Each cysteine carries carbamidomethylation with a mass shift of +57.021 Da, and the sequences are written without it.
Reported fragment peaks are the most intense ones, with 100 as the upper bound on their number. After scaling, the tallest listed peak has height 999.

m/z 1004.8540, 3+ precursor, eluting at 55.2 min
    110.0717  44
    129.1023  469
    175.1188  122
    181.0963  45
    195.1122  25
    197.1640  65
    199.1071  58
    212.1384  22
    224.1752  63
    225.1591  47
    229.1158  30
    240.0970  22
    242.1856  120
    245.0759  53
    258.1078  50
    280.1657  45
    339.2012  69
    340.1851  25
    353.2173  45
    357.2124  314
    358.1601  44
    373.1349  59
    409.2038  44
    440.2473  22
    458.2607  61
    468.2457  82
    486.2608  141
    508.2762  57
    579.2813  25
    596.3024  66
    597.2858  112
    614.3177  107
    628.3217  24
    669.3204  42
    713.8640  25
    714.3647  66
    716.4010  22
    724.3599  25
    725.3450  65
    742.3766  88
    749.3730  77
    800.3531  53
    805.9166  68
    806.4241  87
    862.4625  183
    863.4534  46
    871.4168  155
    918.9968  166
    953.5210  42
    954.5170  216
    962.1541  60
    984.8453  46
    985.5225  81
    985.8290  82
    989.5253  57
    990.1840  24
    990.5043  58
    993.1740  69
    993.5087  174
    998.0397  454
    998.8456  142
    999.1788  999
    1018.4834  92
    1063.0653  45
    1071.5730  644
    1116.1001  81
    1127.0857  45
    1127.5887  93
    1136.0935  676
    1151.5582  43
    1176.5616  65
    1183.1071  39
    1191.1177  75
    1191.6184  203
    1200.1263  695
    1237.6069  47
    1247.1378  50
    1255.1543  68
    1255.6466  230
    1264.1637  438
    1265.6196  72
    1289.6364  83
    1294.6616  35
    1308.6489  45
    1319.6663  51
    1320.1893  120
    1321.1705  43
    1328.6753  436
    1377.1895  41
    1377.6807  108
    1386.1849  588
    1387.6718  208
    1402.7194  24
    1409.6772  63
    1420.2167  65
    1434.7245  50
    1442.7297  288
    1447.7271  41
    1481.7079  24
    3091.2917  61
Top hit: KLDEQQEFSAIILATAGLQRMGWHNR, probability 99%
Calculated monoisotopic mass: 3011.5400 Da
Protein match: Porphobilinogen deaminase (HMBS, P08397)
Residues: 176-201
Organism: Homo sapiens
Precursor neutral mass: 3011.540 Da
Fragment matches: 175.1188: y1, 669.3204: y5, 800.3531: y6, 713.8640: y12++, 749.3730: y13++, 805.9166: y14++, 862.4625: y15++, 918.9968: y16++, 954.5170: y17++, 998.0397: y18++, 1071.5730: y19++, 1136.0935: y20++, 1200.1263: y21++, 1264.1637: y22++, 1328.6753: y23++, 1386.1849: y24++, 1442.7297: y25++, 962.1541: y25+++, 242.1856: b2, 357.2124: b3, 486.2608: b4, 614.3177: b5, 742.3766: b6, 871.4168: b7, 1018.4834: b8, 1176.5616: b10, 1289.6364: b11, 1402.7194: b12, 1237.6069: y10-NH3, 1308.6489: y11-NH3, 1409.6772: y12-NH3, 989.5253: y18-NH3++, 1063.0653: y19-NH3++, 1127.0857: y20-H2O++, 1127.5887: y20-NH3++, 1191.1177: y21-H2O++, 1191.6184: y21-NH3++, 1255.1543: y22-H2O++, 1255.6466: y22-NH3++, 1319.6663: y23-H2O++, 1377.1895: y24-H2O++, 1377.6807: y24-NH3++, 224.1752: b2-H2O, 225.1591: b2-NH3, 339.2012: b3-H2O, 340.1851: b3-NH3, 468.2457: b4-H2O, 596.3024: b5-H2O, 597.2858: b5-NH3, 724.3599: b6-H2O, 725.3450: b6-NH3, 458.2607: a4, 998.8456: precursor-H2O+++, 999.1788: precursor-NH3+++, 229.1158: int LD, 240.0970: int EQ-H2O, 245.0759: int DE, 258.1078: int EQ, 358.1601: int LDE, 373.1349: int DEQ, 110.0717: imm(H), 806.4241: y14++ M+1

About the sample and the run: The sample analysed here came from Homo sapiens. Digest: trypsin. Fragmentation: HCD.